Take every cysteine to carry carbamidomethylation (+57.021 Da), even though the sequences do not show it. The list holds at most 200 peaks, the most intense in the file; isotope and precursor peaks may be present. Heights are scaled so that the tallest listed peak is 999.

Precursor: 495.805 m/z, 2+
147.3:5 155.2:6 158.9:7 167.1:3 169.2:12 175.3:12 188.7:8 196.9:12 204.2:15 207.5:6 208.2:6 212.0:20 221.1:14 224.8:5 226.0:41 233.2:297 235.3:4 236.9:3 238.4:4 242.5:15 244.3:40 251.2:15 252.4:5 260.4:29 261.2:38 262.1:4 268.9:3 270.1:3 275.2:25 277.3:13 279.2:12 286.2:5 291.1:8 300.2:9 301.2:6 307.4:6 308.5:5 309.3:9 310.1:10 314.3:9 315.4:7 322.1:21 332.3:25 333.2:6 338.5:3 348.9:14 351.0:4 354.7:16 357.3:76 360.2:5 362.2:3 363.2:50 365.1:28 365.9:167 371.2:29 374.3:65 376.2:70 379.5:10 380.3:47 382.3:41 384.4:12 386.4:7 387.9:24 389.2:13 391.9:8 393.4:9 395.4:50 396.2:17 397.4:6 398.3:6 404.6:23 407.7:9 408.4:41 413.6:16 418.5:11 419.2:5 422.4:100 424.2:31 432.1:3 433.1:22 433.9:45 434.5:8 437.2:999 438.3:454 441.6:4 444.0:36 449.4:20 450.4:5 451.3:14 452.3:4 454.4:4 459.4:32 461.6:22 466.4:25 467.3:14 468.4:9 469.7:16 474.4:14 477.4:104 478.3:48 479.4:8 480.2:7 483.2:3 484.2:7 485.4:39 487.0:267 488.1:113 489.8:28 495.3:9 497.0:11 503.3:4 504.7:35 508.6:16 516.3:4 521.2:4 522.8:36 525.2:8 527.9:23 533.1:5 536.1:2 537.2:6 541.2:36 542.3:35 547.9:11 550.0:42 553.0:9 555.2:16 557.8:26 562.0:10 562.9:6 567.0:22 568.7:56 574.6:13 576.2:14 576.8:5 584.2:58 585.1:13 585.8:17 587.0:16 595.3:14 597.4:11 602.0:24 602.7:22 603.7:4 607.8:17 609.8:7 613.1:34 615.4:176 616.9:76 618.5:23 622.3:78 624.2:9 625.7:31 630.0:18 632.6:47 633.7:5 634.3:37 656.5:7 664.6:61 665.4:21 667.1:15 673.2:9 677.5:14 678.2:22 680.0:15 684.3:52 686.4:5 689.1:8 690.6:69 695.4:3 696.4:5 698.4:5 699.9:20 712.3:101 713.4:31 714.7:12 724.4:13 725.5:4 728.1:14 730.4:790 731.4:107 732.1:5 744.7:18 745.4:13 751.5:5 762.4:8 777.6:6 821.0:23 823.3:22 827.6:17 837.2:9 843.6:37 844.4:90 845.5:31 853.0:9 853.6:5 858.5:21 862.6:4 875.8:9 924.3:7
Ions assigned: 730.4 (y6) | 233.2 (a2) | 487.0 (parent-H2O(2+)) | 615.4 (y5) | 365.9 (y6(2+)) | 712.3 (y6-H2O) | 422.4 (y7(2+)) | 844.4 (b7) | 376.2 (b3) | 374.3 (y3) | 261.2 (b2) | 843.6 (y7) | 845.5 (b7 iso1)
Proposed sequence: FIDKLNLK
Confidence: very strong, 99%
Molecular formula: C47H79N11O12 | Cleavages seen: 5 of 7 | Observed mass: 989.595 Da

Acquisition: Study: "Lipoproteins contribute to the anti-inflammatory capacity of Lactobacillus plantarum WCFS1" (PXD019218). Organism: Lactiplantibacillus plantarum WCFS1. Lactobacillus plantarum WCFS1 wild type and its lgt (prolipoprotein diacylglyceryl transferase) deletion mutant were compared by proteomics of culture supernatant proteins. The aim was to see how loss of lipoprotein acylation changes the secreted proteins, including release of lipoproteins. The sample: strain: WCFS1; material: culture supernatant proteins; medium: chemically defined medium; extract: TCA precipitation, SDS-PAGE gel slices; genotype: lgt deletion mutant; fraction: gel slice 5. Enzyme: trypsin. The instrument in this experiment was LTQ Orbitrap; ions were fragmented by CID. MS2 resolution: low (0.5 m/z tolerance).